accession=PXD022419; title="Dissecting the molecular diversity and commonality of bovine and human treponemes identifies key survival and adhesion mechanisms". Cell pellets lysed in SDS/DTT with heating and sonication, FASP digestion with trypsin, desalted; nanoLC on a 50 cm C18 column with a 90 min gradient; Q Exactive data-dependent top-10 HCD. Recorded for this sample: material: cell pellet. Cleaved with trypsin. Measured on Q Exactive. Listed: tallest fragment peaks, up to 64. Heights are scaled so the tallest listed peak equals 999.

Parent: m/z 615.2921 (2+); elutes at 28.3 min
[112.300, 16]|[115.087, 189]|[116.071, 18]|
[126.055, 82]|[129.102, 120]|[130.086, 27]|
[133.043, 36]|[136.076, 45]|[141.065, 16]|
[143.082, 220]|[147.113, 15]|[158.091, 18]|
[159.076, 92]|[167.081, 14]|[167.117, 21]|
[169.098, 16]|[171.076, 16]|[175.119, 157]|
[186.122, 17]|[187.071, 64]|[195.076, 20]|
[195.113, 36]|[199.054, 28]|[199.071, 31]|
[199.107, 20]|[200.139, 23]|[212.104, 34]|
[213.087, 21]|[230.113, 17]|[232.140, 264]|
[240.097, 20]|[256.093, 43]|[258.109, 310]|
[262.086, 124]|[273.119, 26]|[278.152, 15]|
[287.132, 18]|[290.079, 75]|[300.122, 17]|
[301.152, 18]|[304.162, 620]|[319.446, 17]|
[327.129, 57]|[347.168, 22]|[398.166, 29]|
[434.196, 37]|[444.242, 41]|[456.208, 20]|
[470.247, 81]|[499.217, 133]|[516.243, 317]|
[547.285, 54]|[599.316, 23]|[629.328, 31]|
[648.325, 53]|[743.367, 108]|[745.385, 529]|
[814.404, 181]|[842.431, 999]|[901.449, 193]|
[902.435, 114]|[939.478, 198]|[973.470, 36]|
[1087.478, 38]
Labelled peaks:
175.119	y1 +R
304.162	y2 +E
516.243	y4 +PD
629.328	y5 +I
743.367	y6 +N
814.404	y7 +A
901.449	y8 +S
143.082	b2 +AA
258.109	b3 +D
158.091	y1-NH3
287.132	y2-NH3
499.217	y4-NH3
240.097	b3-H2O
398.166	b5-H2O
115.087	a2
230.113	a3
141.065	internal-AS-H2O
159.076	internal-AS
187.071	internal-AD
213.087	internal-PD
273.119	internal-SAN
Best candidate: AADASANIPDER
Certainty: very high
Chemical formula: C49H80N16O21
Calculated mass: 1228.5684 Da
Precursor mass error: +1.0 ppm
Bonds covered: 9 of 11
Residues the ladder does not order: P9-D10